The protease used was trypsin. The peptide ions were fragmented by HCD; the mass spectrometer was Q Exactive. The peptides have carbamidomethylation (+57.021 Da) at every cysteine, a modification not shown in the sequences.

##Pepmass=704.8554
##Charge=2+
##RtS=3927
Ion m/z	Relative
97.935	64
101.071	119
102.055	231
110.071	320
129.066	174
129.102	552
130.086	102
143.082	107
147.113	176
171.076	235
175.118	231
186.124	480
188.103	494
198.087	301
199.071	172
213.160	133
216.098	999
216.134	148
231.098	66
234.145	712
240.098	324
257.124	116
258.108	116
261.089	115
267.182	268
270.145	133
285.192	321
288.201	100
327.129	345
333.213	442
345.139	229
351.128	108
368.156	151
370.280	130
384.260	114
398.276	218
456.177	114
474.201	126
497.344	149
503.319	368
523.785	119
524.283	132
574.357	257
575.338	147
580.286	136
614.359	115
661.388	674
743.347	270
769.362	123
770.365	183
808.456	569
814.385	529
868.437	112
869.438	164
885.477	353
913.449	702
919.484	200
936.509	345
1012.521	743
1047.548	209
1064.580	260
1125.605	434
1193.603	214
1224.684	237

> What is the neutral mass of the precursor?
M = (m/z − 1.00728) × 2 = 1407.696 Da.

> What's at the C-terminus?
Residue: lysine (K).

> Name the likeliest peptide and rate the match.
NTEQQFSAGLVSK [99%]

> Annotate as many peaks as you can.
101.071 = imm Q; 102.055 = imm E; 129.066 = int AG; 129.102 = y1-H2O; 130.086 = y1-NH3; 147.113 = y1; 188.103 = a2; 198.087 = b2-H2O; 199.071 = b2-NH3; 213.160 = int LV; 216.098 = b2; 216.134 = y2-H2O; 231.098 = int TE; 234.145 = y2; 240.098 = int EQ-H2O; 257.124 = int QQ; 258.108 = int EQ; 327.129 = b3-H2O; 333.213 = y3; 345.139 = b3; 456.177 = b4-NH3; 503.319 = y5; 523.785 = y10-H2O²⁺; 524.283 = y10-NH3²⁺; 574.357 = y6; 661.388 = y7; 808.456 = y8; 919.484 = y9-NH3; 936.509 = y9; 1047.548 = y10-NH3; 1064.580 = y10
Probable second peptide in the scan: GKVIVVAYANYGR, charge 2, m/z 705.40; its peaks: 175.118 = y1; 186.124 = b2; 285.192 = b3; 398.276 = b4; 497.344 = b5; 580.286 = y5; 743.347 = y6; 814.385 = y7; 913.449 = y8; 1012.521 = y9; 1125.605 = y10